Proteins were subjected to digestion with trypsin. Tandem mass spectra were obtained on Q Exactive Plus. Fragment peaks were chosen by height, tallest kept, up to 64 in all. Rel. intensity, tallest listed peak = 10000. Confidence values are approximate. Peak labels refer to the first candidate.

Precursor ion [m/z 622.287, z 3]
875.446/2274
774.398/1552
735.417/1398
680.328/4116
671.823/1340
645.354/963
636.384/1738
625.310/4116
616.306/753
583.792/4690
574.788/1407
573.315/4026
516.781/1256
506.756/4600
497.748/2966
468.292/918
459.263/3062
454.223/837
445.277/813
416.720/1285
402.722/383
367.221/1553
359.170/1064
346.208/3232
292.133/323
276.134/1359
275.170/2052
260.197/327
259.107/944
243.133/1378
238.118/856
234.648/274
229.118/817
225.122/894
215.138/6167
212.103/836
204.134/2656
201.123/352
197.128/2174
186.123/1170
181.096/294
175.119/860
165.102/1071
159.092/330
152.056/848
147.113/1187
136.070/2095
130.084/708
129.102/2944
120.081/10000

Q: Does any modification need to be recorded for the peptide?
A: Yes. Mods: phosphorylation on T5.

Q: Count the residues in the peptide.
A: 17 amino acid residues.

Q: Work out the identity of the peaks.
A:
y1 +K: 147.113
y2 +G: 204.134
y3 +A: 275.170
y4 +A: 346.208
y5 +V: 445.277
y7 +EA: 645.354
y8 +E: 774.398
y9 +T: 875.446
y10++ +H: 506.756
y12++ +PG: 583.792
b2 +EL: 243.133
y1-H2O: 129.102
y1-NH3: 130.084
y2-H2O: 186.123
y10-H2O++: 497.748
y12-H2O++: 574.788
y13-H3PO4++: 625.310
b2-H2O: 225.122
a2: 215.138
internal FQ: 276.134
imm(F): 120.081

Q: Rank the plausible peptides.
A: ELFQT[Phospho]PGHTEEAVAAGK (confidence 0.99)

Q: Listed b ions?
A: b2.

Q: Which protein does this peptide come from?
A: Proliferation marker protein Ki-67 (MKI67, P46013), residues 1351 to 1367.